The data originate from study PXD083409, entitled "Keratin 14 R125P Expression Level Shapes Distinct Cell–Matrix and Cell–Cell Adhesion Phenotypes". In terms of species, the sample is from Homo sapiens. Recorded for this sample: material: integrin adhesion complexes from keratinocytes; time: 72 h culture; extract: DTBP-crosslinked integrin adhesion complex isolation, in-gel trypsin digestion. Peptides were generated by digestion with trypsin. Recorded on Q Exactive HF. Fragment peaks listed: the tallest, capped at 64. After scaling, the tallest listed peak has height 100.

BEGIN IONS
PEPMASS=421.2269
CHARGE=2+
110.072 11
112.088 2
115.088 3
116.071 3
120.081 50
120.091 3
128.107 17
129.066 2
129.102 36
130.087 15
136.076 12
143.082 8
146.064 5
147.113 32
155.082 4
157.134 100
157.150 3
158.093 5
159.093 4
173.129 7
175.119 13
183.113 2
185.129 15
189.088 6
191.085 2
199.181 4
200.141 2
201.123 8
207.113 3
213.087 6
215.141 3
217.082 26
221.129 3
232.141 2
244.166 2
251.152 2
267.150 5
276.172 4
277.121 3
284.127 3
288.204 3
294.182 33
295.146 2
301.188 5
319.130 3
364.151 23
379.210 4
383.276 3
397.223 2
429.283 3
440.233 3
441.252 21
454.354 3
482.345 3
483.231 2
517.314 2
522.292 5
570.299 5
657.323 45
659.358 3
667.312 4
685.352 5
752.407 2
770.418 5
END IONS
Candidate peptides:
#1 ALSEFFK, 99%
Formula: C41H60N8O11; Precursor mass error: +1.3 ppm; Matched intensity: 72%; Cleavages seen: 6 of 6; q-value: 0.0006; Protein: Isoform 8 of Filamin-B (FLNB, O75369-8); Species: Homo sapiens; Observed mass: 840.439 Da
Annotated peaks: [(147.113, "y1"), (294.182, "y2"), (441.252, "y3"), (570.299, "y4"), (657.323, "y5"), (770.418, "y6"), (185.129, "b2"), (129.102, "y1-H2O"), (130.087, "y1-NH3"), (276.172, "y2-H2O"), (752.407, "y6-H2O"), (157.134, "a2"), (244.166, "a3"), (173.129, "internal LS-CO"), (183.113, "internal LS-H2O"), (189.088, "internal SE-CO"), (201.123, "internal LS"), (217.082, "internal SE"), (267.150, "internal FF-CO"), (277.121, "internal EF"), (295.146, "internal FF"), (364.151, "internal SEF"), (120.081, "Imm-F")]